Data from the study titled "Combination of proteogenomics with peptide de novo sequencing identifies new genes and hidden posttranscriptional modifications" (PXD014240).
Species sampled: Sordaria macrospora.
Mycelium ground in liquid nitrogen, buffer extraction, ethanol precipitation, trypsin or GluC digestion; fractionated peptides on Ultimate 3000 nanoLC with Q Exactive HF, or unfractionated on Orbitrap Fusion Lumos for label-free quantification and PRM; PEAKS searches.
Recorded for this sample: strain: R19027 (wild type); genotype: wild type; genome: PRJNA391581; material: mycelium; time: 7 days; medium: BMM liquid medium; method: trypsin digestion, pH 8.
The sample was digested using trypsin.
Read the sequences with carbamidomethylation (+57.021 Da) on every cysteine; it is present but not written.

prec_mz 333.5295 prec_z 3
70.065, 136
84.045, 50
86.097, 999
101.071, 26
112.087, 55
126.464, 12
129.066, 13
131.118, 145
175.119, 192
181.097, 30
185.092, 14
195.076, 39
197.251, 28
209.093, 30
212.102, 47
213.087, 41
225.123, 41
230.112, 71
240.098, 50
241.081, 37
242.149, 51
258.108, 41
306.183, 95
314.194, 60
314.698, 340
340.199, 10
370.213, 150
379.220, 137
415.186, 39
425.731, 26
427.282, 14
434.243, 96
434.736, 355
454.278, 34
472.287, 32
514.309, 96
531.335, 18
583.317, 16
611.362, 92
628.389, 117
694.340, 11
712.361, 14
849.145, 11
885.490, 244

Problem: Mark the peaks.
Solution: 175.119: y_1 +R, 531.335: y_4 +SLR, 628.389: y_5 +P, 314.698: y_5²⁺, 379.220: y_6²⁺ +E, 885.490: y_7 +Q, 242.149: b_2 +LQ, 314.194: y_2-NH3, 427.282: y_3-NH3, 514.309: y_4-NH3, 611.362: y_5-NH3, 306.183: y_5-NH3²⁺, 370.213: y_6-H2O²⁺, 434.243: y_7-H2O²⁺, 434.736: y_7-NH3²⁺, 225.123: b_2-NH3, 185.092: PS internal, 230.112: QE-CO internal, 240.098: QE-H2O internal, 258.108: QE internal, 454.278: PSLR internal, 70.065: imm(P), 84.045: imm(E-H2O), 86.097: imm(L/I), 101.071: imm(Q), 112.087: imm(R-NH3)

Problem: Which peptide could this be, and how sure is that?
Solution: LQEPSLRR
Probability correct: 0.99